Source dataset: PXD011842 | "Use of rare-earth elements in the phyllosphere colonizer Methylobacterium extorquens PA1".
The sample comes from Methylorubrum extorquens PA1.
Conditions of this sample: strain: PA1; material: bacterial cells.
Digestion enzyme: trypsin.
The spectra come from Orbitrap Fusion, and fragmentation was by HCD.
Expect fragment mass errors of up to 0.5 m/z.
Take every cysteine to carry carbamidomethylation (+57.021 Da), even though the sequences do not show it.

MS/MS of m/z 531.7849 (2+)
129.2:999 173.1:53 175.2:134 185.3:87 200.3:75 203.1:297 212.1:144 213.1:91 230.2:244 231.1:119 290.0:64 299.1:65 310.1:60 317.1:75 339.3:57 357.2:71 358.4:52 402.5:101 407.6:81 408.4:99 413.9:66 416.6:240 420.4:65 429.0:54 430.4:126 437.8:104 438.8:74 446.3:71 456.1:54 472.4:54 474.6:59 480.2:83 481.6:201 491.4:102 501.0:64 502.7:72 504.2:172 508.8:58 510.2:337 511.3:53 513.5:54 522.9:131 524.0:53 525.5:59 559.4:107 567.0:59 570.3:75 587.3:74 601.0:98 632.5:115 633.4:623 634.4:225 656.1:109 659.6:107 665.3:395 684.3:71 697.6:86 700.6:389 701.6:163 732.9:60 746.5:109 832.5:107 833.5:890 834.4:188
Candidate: TKSLPETMR [0.99]
Elemental formula: C44H79N13O15S; Matched intensity: 32%; Source protein: NAD(P)H-quinone oxidoreductase (KEC54_08910, A0AAX3WJE7); Location: 2-10; Taxon: Methylorubrum extorquens; Stretches of unproven order: P5-M8
Fragment annotation: 833.5 is y7 | 633.4 is y5 | 230.2 is b2 | 634.4 is y5 M+1 | 481.6 is y8(2+) | 834.4 is y7 M+1 | 212.1 is b2-H2O | 175.2 is y1 | 522.9 is precursor-H2O(2+) | 430.4 is b4 | 746.5 is y6